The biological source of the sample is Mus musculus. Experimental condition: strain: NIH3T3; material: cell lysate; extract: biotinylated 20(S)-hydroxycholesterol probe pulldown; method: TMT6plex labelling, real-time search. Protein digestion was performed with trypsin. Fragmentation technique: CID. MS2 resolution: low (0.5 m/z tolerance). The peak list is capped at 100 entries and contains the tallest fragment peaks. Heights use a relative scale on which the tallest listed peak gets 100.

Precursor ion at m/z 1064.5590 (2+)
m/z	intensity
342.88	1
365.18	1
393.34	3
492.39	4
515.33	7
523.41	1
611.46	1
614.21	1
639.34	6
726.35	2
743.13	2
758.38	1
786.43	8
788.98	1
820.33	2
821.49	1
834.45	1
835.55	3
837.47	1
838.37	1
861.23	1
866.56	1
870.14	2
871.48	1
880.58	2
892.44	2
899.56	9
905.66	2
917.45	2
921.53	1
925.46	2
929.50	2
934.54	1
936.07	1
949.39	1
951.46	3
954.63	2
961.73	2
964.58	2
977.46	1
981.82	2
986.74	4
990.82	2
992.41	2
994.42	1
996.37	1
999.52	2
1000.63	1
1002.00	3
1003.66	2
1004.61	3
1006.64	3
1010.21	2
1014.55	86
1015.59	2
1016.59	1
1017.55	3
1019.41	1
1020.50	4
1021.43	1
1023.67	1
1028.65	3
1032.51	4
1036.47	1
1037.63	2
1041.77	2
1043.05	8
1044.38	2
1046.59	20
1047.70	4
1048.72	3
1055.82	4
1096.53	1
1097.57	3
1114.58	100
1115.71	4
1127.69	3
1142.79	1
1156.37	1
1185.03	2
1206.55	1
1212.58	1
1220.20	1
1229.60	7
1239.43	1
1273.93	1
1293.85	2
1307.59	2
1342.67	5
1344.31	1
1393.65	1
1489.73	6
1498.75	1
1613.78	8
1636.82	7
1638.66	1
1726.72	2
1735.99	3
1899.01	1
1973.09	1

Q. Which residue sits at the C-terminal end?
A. The residue is arginine (R).

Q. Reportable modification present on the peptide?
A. Yes. To report: a TMT 6/10/11-plex tag on the N-terminus and carbamidomethylation on C8.

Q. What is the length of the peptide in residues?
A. 15 residues in total.

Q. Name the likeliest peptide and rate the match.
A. [TMT6plex]-YVFFLDPC[Carbamidomethyl]NLDLINR
Match probability: 99%

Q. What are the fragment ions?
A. [(393.34, "b(1)"), (492.39, "b(2)"), (515.33, "y(4)"), (639.34, "b(3)"), (786.43, "b(4)"), (899.56, "b(5)"), (999.52, "y(8)-H2O"), (1000.63, "y(8)-H2O isotope"), (1014.55, "b(6)"), (1015.59, "b(6) isotope"), (1017.55, "y(8)"), (1097.57, "y(9)-NH3"), (1114.58, "y(9)"), (1115.71, "y(9) isotope"), (1229.60, "y(10)"), (1342.67, "y(11)"), (1489.73, "y(12)"), (1613.78, "b(11)"), (1636.82, "y(13)"), (1735.99, "y(14)")]